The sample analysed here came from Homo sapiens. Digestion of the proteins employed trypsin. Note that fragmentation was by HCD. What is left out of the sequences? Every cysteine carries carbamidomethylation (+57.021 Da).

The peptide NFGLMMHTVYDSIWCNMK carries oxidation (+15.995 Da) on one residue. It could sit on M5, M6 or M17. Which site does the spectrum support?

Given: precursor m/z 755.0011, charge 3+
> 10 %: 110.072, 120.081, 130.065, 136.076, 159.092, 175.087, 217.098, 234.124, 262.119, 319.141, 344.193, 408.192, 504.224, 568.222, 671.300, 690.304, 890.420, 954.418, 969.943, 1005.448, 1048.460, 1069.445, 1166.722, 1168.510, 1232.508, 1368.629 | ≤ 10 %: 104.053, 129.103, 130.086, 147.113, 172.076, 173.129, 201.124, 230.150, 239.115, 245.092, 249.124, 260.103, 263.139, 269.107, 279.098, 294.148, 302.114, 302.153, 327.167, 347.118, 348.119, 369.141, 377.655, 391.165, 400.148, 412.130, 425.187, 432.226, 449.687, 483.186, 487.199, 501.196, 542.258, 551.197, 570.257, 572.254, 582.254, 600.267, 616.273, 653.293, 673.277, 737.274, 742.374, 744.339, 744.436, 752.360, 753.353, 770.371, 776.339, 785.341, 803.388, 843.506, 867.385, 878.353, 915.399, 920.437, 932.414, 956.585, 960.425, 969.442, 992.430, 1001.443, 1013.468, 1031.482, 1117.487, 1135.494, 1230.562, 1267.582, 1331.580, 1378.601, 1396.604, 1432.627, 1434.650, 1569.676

Placement on M17 fits y3 at 408.192, y4 at 568.222 and y9 at 1232.508; placement on M6 does not. It is M17, and not M5, that fits y3 at 408.192, y4 at 568.222 and y9 at 1232.508. The peptide is NFGLMMHTVYDSIWCNM[Oxidation]K, with the modification on M17.

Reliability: firm, 99%
Annotated peaks:
  104.05 immonium M
  110.07 immonium H
  120.08 immonium F
  129.10 y1-H2O
  130.09 y1-NH3
  136.08 immonium Y
  147.11 y1
  159.09 immonium W
  173.13 internal TV-CO
  201.12 internal TV
  230.15 y2-CH4SO
  234.12 a2
  239.12 internal HT
  245.09 b2-NH3
  262.12 b2
  263.14 internal VY
  269.11 internal MH
  279.10 internal YD
  294.15 y2
  302.11 b3-NH3
  302.15 internal GLM
  319.14 b3
  344.19 y3-CH4SO
  347.12 internal WC
  369.14 y5-NH3^2
  377.66 y5^2
  391.17 y3-NH3
  400.15 internal MMH
  408.19 y3
  432.23 b4
  501.20 internal MMHT
  504.22 y4-CH4SO
  551.20 y4-NH3
  568.22 y4
  690.30 y5-CH4SO
  737.27 y5-NH3
  776.34 y12-H2O^2
  785.34 y12^2
  803.39 y6-CH4SO
  867.39 y6
  890.42 y7-CH4SO
  932.41 b8
  954.42 y7
  969.44 y16-CH4SO^2
  969.94 y16-CH4SO^2 iso1
  992.43 y16-H2O^2
  1001.44 y16^2
  1005.45 y8-CH4SO
  1013.47 b9-H2O
  1031.48 b9
  1069.45 y8
  1168.51 y9-CH4SO
  1232.51 y9
  1267.58 y10-CH4SO
  1331.58 y10
  1368.63 y11-CH4SO
  1378.60 b12-H2O
  1396.60 b12
  1432.63 y11
  1569.68 y12